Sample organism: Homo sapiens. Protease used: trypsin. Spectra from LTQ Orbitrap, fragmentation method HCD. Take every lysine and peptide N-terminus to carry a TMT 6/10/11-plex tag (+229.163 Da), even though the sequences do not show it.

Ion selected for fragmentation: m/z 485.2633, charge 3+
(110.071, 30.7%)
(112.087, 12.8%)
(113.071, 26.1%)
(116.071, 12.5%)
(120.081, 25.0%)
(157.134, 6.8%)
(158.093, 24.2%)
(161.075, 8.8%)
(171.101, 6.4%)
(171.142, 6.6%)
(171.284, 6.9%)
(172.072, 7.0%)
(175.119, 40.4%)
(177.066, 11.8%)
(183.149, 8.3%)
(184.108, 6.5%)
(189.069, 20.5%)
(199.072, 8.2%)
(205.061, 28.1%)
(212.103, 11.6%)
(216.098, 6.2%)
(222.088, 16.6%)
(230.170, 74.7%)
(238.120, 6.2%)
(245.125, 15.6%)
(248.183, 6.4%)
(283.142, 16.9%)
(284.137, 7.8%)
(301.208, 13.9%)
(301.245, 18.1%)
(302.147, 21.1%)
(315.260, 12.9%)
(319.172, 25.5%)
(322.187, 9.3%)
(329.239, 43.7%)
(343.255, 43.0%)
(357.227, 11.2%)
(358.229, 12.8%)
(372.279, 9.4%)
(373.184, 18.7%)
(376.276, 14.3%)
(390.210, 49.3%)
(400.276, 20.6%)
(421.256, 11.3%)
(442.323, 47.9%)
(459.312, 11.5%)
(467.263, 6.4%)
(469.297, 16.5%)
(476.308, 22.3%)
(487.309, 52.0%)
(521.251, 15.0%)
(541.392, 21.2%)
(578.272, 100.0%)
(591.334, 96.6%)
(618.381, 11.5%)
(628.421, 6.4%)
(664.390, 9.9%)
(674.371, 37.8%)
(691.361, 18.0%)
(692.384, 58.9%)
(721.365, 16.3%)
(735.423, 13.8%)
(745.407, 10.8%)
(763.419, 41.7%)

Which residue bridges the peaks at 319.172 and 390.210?
The two peaks differ by 71.038; this matches alanine (A), residue mass 71.037.

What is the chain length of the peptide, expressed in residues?
Residues: 12.

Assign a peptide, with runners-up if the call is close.
VFDTALGMAGSR
Posterior probability: 99%

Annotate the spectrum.
112.087 [R-NH3 immonium], 120.081 [F immonium], 158.093 [y1-NH3], 161.075 [GM-CO internal], 175.119 [y1], 189.069 [GM internal], 216.098 [AGS internal], 230.170 [tag ion], 245.125 [y2-NH3], 301.245 [a1], 302.147 [y3-NH3], 319.172 [y3], 329.239 [b1], 373.184 [y4-NH3], 390.210 [y4], 476.308 [b2], 521.251 [y5], 578.272 [y6], 591.334 [b3], 664.390 [a4], 674.371 [b4-H2O], 691.361 [y7], 692.384 [b4], 735.423 [a5], 745.407 [b5-H2O], 763.419 [b5]

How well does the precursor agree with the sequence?
The calculated m/z is 485.2605, so the error is +5.7 ppm.